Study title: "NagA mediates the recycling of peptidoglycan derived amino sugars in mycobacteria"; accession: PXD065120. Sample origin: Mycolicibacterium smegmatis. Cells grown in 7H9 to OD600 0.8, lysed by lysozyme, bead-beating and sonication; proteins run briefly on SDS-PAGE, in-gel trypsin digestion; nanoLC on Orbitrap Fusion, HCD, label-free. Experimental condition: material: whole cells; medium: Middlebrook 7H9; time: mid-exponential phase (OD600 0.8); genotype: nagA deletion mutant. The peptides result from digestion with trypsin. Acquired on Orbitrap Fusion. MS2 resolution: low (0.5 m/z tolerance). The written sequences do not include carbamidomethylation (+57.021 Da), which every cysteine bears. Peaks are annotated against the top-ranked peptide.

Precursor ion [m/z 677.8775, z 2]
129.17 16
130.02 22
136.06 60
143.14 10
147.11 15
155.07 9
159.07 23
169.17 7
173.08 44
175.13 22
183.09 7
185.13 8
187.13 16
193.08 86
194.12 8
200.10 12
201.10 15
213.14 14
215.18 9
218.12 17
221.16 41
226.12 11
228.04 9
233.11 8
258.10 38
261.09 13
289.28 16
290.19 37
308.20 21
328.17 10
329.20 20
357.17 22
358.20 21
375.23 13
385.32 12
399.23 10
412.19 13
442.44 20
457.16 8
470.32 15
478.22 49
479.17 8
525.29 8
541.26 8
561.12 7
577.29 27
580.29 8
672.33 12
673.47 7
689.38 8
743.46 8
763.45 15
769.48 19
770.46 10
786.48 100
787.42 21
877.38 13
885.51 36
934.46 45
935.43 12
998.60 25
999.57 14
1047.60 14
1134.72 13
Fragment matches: y1 +R at 175.13, y3 +IS at 375.23, y5 +QW at 689.38, y6 +P at 786.48, y7 +V at 885.51, y8 +L at 998.60, b2 +AA at 143.14, b3 +D at 258.10, b4 +V at 357.17, b5 +L at 470.32, y5-NH3 at 672.33, a4 at 329.20, a6 at 541.26, imm W at 159.07, y5-NH3 isotope at 673.47, y6 isotope at 787.42, y8 isotope at 999.57
ID: AADVLVPQWISR, confident, 99%
Modified residues: none | Matched intensity: 31% | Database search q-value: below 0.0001 | Species: Mycolicibacterium smegmatis | Precursor neutral mass: 1353.740 Da